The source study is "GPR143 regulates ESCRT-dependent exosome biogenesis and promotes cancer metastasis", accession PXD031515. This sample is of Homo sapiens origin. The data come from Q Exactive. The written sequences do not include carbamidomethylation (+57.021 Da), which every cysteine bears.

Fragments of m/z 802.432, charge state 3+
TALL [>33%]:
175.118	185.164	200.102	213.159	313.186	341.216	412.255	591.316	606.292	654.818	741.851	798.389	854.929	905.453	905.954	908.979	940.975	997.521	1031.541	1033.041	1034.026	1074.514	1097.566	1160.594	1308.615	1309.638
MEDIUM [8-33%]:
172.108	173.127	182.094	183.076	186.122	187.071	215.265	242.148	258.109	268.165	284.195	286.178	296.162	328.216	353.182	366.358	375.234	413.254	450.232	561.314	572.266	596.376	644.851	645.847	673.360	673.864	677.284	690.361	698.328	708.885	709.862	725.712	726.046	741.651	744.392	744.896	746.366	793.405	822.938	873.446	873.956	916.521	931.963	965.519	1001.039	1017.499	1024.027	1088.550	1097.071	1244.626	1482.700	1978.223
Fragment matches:
940.98: y18^2+
905.95: y17^2+ isotope
185.16: a2
798.39: y15^2+
412.26: b4
341.22: b3
1033.04: y20^2+
741.85: y14^2+
997.52: y19^2+
1308.62: y12
905.45: y17^2+
654.82: y12^2+
313.19: LQA internal
213.16: b2
1097.57: y21^2+ isotope
606.29: y11^2+
1309.64: y12 isotope
175.12: y1
908.98: y18-CH4SO^2+
1074.51: y10
200.10: QA internal
854.93: y16^2+
698.33: y13^2+
1097.07: y21^2+
268.17: LAT-H2O internal
965.52: y19-CH4SO^2+
242.15: LQ internal
873.96: y17-CH4SO^2+ isotope
677.28: y5
1024.03: y20-H2O^2+
1482.70: y14
1001.04: y20-CH4SO^2+
413.25: b4 isotope
873.45: y17-CH4SO^2+
596.38: b6
1088.55: y21-NH3^2+
931.96: y18-H2O^2+
1244.63: y12-CH4SO
1017.50: y9
284.20: ALV internal
172.11: QA-CO internal
822.94: y16-CH4SO^2+
286.18: LAT internal
Best match: VLQALATLLSSPHGGALVM(+15.99)SMHR - leaning or VLQALATLLSSPHGGALVMSM(+15.99)HR - doubtful
Protein match: Integrator complex subunit 1 (INTS1, Q8N201); Location: 1405-1427; Organism: Homo sapiens